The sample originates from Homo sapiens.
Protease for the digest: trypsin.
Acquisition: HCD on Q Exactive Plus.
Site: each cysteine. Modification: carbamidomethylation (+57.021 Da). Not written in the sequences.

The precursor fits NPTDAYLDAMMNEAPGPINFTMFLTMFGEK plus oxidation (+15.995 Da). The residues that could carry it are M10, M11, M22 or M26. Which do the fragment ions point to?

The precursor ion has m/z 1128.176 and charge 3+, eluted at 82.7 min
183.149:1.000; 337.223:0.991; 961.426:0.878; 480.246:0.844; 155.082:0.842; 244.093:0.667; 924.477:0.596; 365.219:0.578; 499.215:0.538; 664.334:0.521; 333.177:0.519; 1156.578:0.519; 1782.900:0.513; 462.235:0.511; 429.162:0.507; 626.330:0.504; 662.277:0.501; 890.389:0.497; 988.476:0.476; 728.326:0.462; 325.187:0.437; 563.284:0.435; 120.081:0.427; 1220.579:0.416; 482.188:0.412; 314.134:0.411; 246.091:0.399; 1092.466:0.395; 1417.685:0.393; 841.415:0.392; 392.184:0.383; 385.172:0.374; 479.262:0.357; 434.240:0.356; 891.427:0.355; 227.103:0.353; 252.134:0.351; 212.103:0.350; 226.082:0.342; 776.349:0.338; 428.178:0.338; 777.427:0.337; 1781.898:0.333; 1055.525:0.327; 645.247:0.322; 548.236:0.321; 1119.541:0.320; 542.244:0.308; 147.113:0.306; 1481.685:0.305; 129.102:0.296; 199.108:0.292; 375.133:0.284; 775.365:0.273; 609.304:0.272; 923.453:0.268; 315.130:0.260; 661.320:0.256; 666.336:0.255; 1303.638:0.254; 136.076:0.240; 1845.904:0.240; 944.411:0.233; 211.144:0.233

Result: site M26, NPTDAYLDAMMNEAPGPINFTMFLTM(ox)FGEK. Take y6 at 728.326, y7 at 841.415 and y8 at 988.476: this evidence fits M26 and not M22. y6 at 728.326, y8 at 988.476 and y10 at 1220.579 can be matched with the modification on M26, but not with it on M11. Localization to M26 is in line with y6 at 728.326, y8 at 988.476 and y10 at 1220.579; localization to M10 is not.

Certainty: 99%
Identified fragments: immonium F at 120.081, y1-18 at 129.102, immonium Y at 136.076, y1 at 147.113, b2 at 212.103, int(PGP) at 252.134, int(PTD) at 314.134, int(NEA) at 315.130, int(PIN) at 325.187, y3 at 333.177, int(PGPI) at 365.219, int(MNE) at 375.133, int(PTDA) at 385.172, int(YLD) at 392.184, b4 at 428.178, y4-18 at 462.235, int(PGPIN) at 479.262, y4 at 480.246, b5-17 at 482.188, b5 at 499.215, int(PTDAY) at 548.236, y5-64 at 563.284, int(PGPINF) at 626.330, b6-17 at 645.247, int(PTDAYL) at 661.320, b6 at 662.277, y6-64 at 664.334, y6 at 728.326, b7 at 775.365, y7 at 841.415, b8 at 890.389, y16^2 at 923.453, y8-64 at 924.477, b9-17 at 944.411, b9 at 961.426, y8 at 988.476, y9-64 at 1055.525, b10 at 1092.466, y10-64 at 1156.578, y10 at 1220.579, y11-64 at 1303.638, y12-64 at 1417.685, y12 at 1481.685, y16-64 at 1781.898, y16-64+i at 1782.900, y16 at 1845.904